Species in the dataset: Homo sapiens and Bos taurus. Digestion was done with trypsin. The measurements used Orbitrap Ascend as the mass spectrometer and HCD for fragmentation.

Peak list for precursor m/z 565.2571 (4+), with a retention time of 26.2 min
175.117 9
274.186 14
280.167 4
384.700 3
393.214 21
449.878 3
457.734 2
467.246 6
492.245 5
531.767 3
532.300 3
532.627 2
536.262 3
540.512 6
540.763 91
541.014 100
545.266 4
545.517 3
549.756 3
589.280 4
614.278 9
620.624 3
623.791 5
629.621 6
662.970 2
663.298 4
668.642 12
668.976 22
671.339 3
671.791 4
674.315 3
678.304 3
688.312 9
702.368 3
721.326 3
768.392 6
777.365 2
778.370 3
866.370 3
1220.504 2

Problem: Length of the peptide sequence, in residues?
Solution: It has 15 residues.

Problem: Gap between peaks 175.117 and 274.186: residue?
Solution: Observed difference: 99.069. Matching residue: valine (V). Residue mass: 99.068.

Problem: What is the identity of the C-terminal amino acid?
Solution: Arginine (R)

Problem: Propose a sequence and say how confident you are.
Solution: (tmtpro)-EREVDEDS(ph)EPEREVR [very strong, 99%]

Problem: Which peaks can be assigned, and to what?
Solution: y1 +R (175.12) | y2 +V (274.19) | y4^2 +RE (280.17) | y6^2 +PE (393.21) | y7^2 +E (457.73) | b5^2 (467.25) | b6^2 +E (531.77) | b7^2 +D (589.28) | y5-NH3 (671.34) | y6-NH3 (768.39) | y6-NH3^2 (384.70) | y8-H3PO4^2 (492.25) | y9-H3PO4^2 (549.76) | y10-H3PO4^2 (614.28) | y11-H3PO4^2 (671.79) | y12-H3PO4^2 (721.33) | b3-NH3 (702.37) | b8-H3PO4^2 (623.79) | b9-H3PO4^2 (688.31) | precursor-H3PO4^4 (540.76) | precursor-H3PO4^4 M+1 (541.01)

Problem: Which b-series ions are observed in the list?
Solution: b5, b6 and b7.

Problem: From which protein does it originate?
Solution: Ubiquitin carboxyl-terminal hydrolase 39 (USP39, Q53GS9, Homo sapiens), residues 75 to 89.

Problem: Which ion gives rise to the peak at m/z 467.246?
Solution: At m/z 467.246 the ion is b5^2, which denotes the first 5 residues (EREVD), charge 2+.